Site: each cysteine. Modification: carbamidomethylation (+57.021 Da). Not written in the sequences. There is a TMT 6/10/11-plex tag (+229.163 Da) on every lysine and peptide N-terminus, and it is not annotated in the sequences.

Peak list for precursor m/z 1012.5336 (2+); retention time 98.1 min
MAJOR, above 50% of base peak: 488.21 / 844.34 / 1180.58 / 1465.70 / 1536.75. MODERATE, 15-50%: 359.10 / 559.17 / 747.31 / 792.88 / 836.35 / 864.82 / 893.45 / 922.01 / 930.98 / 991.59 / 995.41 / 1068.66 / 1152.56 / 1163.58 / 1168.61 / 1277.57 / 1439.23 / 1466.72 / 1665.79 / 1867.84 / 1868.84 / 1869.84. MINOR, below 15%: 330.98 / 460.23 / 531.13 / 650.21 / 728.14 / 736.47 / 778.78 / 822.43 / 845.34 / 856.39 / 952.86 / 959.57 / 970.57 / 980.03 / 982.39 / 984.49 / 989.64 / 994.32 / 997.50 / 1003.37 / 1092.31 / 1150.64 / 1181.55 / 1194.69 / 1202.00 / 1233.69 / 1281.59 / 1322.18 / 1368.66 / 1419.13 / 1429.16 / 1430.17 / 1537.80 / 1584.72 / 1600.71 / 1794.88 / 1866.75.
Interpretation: EEAPSLRPAPPPISGGGY - 0.99
Monoisotopic mass: 2023.0577 Da | Cleavages seen: 13 of 17 | From protein: Fibrinogen beta chain (FGB, P02675) | Position in protein: 54-71 | Taxon: Homo sapiens | Cleavage: one end was not made by the enzyme | Order not fixed by the main ion series: R7-A9, S14-G16
Labelled peaks:
- 359.10: b1
- 460.23: a2
- 488.21: b2
- 531.13: a3
- 559.17: b3
- 650.21: y7
- 736.47: b12++
- 747.31: y8
- 792.88: b13++
- 844.34: y9
- 845.34: y9 isotope
- 856.39: b6
- 893.45: b16++
- 922.01: b17++
- 984.49: a7
- 995.41: b7-NH3
- 1003.37: precursor-H2O++
- 1152.56: a9
- 1163.58: b9-NH3
- 1168.61: y12
- 1180.58: b9
- 1181.55: b9 isotope
- 1277.57: b10
- 1281.59: y13
- 1368.66: y14
- 1465.70: y15
- 1466.72: y15 isotope
- 1536.75: y16
- 1537.80: y16 isotope
- 1584.72: b13
- 1665.79: y17

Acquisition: The biological source of the sample is Homo sapiens. The digest was prepared with trypsin. Fragment spectra were generated by CID and measured on Orbitrap Fusion. Fragments were measured at unit resolution, so match them within 0.5 m/z.